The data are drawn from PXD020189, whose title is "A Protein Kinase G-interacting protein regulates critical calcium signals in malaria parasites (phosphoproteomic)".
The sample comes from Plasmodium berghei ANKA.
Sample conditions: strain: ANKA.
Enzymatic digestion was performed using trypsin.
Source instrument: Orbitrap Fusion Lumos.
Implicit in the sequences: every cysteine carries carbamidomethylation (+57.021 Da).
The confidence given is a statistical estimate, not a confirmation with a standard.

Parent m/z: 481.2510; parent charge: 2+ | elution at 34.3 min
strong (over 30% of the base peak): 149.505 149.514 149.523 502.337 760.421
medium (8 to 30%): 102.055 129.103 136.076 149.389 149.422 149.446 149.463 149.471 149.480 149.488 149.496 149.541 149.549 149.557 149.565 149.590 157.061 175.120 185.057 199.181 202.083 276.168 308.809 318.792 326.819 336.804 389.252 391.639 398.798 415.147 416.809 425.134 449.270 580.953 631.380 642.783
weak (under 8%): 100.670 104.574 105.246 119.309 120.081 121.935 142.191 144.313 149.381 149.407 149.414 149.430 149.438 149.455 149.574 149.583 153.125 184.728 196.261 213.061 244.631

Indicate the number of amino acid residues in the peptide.
Residues: 8.

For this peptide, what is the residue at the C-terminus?
R (arginine).

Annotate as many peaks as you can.
175.120 y1, 276.168 y2, 389.252 y3, 502.337 y4, 631.380 y5, 760.421 y6, 202.083 b2, 185.057 b2-NH3, 102.055 Imm-E

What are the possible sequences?
SNEELITR
Estimated confidence: near certain, 99%

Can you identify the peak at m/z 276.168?
The signal at m/z 276.168 corresponds to y2, namely the last 2 residues (TR), charge 1+.

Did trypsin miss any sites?
Zero missed sites.